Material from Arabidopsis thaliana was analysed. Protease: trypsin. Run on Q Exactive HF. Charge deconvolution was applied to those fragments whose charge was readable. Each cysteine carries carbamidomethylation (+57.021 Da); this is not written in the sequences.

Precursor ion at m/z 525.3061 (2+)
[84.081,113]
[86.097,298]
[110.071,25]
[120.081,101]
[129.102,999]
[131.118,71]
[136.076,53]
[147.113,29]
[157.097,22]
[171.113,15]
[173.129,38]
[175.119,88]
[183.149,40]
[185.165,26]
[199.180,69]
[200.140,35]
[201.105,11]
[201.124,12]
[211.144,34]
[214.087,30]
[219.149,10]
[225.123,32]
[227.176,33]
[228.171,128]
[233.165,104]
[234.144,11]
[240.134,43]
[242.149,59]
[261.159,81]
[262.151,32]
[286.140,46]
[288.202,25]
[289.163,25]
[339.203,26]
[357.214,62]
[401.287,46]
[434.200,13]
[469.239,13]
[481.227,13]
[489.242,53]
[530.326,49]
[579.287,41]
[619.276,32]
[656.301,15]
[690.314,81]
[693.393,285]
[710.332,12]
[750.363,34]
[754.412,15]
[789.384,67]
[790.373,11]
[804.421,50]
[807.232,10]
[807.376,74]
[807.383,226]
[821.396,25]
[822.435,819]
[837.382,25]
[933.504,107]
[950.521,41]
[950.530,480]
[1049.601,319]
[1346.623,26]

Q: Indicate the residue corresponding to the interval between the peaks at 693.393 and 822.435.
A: The peaks are 129.042 apart, matching glutamate (E) with residue mass 129.043.

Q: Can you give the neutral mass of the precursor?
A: 1048.598 Da, i.e. (m/z − 1.00728) × 2.

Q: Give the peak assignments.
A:
imm K-NH3	84.081
imm L/I	86.097
imm Y	136.076
y1	175.119
internal LL-CO	199.180
b2-NH3	211.144
internal LL	227.176
b2	228.171
y2	288.202
b3-H2O	339.203
b3	357.214
y3	401.287
y4	530.326
y5	693.393
y6-H2O	804.421
y6	822.435
y7-NH3	933.504
y7	950.530
prec	1049.601

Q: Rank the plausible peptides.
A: VKEYELLR
Probability correct: 90%